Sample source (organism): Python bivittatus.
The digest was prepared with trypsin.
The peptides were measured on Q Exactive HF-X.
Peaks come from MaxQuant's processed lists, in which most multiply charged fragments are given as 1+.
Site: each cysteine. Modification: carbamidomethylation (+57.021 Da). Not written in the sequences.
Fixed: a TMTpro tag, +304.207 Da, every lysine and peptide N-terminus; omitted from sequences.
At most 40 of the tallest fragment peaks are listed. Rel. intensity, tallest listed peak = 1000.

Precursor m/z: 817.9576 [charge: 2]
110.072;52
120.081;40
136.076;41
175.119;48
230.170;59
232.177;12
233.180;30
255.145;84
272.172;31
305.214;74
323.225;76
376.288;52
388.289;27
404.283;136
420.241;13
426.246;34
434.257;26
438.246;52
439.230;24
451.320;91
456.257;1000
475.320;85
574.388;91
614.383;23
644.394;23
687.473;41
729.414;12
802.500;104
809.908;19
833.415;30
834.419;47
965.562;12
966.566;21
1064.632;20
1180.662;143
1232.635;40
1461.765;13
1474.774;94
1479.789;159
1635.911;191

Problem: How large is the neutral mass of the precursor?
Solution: 1633.901 Da; that is (m/z − 1.00728) times 2.

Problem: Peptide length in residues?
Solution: It contains 12 residues.

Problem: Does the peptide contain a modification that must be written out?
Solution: The answer is no.

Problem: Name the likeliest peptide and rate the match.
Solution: VAVLDYVDPSPR - high

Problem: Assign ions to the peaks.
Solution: [(175.12, "y1"), (272.17, "y2"), (456.26, "y4"), (833.42, "y7"), (404.28, "b1"), (475.32, "b2"), (574.39, "b3"), (687.47, "b4"), (802.50, "b5"), (965.56, "b6"), (1064.63, "b7"), (255.15, "y2-NH3"), (438.25, "y4-H2O"), (439.23, "y4-NH3"), (376.29, "a1"), (136.08, "Imm-Y"), (305.21, "whole tag")]

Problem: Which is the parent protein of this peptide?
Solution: Thioredoxin reductase 2, mitochondrial isoform X1 (TXNRD2, A0A9F2NR07), residues 54 to 65.

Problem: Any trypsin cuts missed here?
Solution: No missed sites.

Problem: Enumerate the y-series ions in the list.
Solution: y1, y2, y4 and y7.

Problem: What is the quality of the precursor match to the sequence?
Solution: Calculated m/z: 817.9573; error: +0.4 ppm.